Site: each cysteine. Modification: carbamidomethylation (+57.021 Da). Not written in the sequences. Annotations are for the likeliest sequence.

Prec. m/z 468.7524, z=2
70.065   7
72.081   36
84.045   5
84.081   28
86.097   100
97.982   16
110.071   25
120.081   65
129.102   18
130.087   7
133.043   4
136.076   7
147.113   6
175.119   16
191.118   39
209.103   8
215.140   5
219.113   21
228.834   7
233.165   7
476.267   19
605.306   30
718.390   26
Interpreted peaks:
mz,ion
72.08,imm. V
84.05,imm. E-H2O
86.10,imm. L/I
120.08,imm. F
175.12,y(1)
191.12,a(2)
219.11,b(2)
476.27,y(4)
605.31,y(5)
718.39,y(6)
Best match: AFIEAMVR (high)
PTMs: none
Chemical formula: C42H69N11O11S
Precursor error: +0.4 ppm
Share of listed intensity explained: 71%
Backbone bonds with an ion: 4 of 7
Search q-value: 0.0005
Source protein: LYSozyme (lys-4, Q20964)
Position in protein: 127-134
Measured neutral mass: 935.490 Da
Stretches of unproven order: A1-F2, A5-V7

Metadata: Sample origin: Caenorhabditis elegans. The sample: material: whole animals, neuronal proteins labelled by TurboID; genotype: pan-neuronal pkc-1(A160E) gain of function; pan-neuronal TurboID; time: young adult; extract: streptavidin-enriched proteins, total peptides. The peptides come from proteins digested with trypsin. Peptides were fragmented with HCD and the spectra were recorded on Q Exactive HF.